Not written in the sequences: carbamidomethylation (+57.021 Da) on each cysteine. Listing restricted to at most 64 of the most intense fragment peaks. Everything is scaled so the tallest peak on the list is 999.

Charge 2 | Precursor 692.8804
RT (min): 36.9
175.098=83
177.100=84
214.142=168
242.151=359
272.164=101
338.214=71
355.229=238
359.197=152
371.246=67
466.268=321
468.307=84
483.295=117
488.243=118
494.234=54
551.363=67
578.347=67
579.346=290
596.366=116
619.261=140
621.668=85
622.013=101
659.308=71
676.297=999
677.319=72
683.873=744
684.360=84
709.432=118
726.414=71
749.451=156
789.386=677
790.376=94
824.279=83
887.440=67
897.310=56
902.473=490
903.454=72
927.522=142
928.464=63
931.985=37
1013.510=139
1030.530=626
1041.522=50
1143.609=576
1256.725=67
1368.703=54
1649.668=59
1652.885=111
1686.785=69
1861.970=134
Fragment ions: 242.151: b2 | 272.164: y2 | 338.214: b3-17 | 355.229: b3 | 359.197: y3 | 466.268: b4-17 | 468.307: internal LLQL | 483.295: b4 | 488.243: y4 | 578.347: b5-18 | 579.346: b5-17 | 596.366: b5 | 619.261: y5 | 659.308: y6-17 | 676.297: y6 | 683.873: p-18^2+ | 684.360: p-17^2+ | 709.432: b6 | 749.451: b7-17 | 789.386: y7 | 790.376: y7 iso1 | 902.473: y8 | 1013.510: y9-17 | 1030.530: y9 | 1143.609: y10 | 1256.725: y11
Rank 1: QLLQLLGMESPR [99%]
Mods: none
Chemical formula: C60H105N17O18S
Calculated mass: 1383.7544 Da
Error: -5.9 ppm
Matched intensity: 79%
Observed mass: 1383.746 Da
Stretches of unproven order: P11-R12

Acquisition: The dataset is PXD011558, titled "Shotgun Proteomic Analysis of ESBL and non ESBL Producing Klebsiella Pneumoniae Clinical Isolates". Source species: Klebsiella pneumoniae subsp. pneumoniae KP5-1. Proteins were cut into peptides with trypsin. The instrument in this experiment was TripleTOF 5600.